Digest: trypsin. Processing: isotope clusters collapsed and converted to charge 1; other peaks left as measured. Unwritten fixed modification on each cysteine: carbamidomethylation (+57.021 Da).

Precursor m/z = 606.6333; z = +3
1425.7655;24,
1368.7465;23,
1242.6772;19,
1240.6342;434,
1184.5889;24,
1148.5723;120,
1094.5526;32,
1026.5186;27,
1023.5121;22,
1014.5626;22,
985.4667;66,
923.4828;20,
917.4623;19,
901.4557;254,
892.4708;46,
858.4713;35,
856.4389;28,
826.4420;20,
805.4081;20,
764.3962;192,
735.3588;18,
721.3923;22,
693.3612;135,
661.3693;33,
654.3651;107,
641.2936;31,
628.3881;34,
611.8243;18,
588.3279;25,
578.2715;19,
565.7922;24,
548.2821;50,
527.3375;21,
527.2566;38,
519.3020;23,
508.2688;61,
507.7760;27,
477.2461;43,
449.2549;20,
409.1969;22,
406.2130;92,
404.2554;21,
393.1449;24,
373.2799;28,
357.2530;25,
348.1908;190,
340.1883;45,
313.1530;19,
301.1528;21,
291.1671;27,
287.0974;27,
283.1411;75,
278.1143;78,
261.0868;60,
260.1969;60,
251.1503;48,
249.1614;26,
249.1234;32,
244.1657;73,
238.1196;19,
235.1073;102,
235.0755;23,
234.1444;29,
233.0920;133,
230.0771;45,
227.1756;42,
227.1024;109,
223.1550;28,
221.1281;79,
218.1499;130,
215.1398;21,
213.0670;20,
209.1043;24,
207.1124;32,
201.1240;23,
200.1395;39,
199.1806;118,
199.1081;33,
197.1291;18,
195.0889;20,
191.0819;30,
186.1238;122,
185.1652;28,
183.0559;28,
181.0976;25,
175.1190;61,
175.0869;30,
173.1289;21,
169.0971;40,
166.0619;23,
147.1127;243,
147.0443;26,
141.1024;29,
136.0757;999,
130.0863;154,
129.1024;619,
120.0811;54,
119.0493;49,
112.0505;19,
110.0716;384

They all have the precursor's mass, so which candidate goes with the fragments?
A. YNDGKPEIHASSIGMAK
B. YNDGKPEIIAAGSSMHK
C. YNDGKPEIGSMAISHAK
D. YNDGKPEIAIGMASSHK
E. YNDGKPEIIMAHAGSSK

It's A: YNDGKPEIHASSIGMAK.

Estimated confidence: 0.99
Explained peaks: H immonium = 110.0716, y1-H2O+ = 129.1024, y1-NH3+ = 130.0863, Y immonium = 136.0757, y1+ = 147.1127, GK internal = 186.1238, PE-CO internal = 199.1081, y2-H2O+ = 200.1395, y2-NH3+ = 201.1240, HA internal = 209.1043, y2+ = 218.1499, IH-CO internal = 223.1550, PE internal = 227.1024, ND internal = 230.0771, IH internal = 251.1503, b2-NH3+ = 261.0868, b2+ = 278.1143, NDG internal = 287.0974, DGK internal = 301.1528, PEI internal = 340.1883, b3+ = 393.1449, y4+ = 406.2130, PEIH internal = 477.2461, y10++ = 507.7760, y5+ = 519.3020, PEIHA internal = 548.2821, y6-H2O+ = 588.3279, y12-H2O++ = 611.8243, b12-H2O++ = 641.2936, y7+ = 693.3612, b14++ = 735.3588, y8+ = 764.3962, y9+ = 901.4557, y12+ = 1240.6342, y13+ = 1368.7465, y14+ = 1425.7655